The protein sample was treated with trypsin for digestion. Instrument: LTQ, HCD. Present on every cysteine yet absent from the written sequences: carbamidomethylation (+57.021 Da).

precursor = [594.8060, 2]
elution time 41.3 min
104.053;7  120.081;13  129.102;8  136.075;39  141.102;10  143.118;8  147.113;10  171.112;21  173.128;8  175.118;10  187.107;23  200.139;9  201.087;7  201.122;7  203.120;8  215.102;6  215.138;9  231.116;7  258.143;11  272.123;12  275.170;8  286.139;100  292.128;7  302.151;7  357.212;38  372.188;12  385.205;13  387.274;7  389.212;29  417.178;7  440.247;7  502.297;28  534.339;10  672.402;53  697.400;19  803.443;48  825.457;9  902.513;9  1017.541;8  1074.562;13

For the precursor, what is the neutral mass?
1187.597 Da [(m/z − 1.00728) × 2].

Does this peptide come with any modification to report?
Nope.

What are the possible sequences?
EAYQYFVLR (firm)

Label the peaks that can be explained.
y1 175.118
y3 387.274
y4 534.339
y5 697.400
y6 825.457
b2 201.087
immonium F 120.081
immonium Y 136.075
Another precursor seems to contribute: LGDVMGILNQK (2+), giving y1 147.113, b2 171.112, y2 275.170, b3 286.139, b4 385.205, y3 389.212, y4 502.297, y6 672.402, y7 803.443, y8 902.513, y9 1017.541, y10 1074.562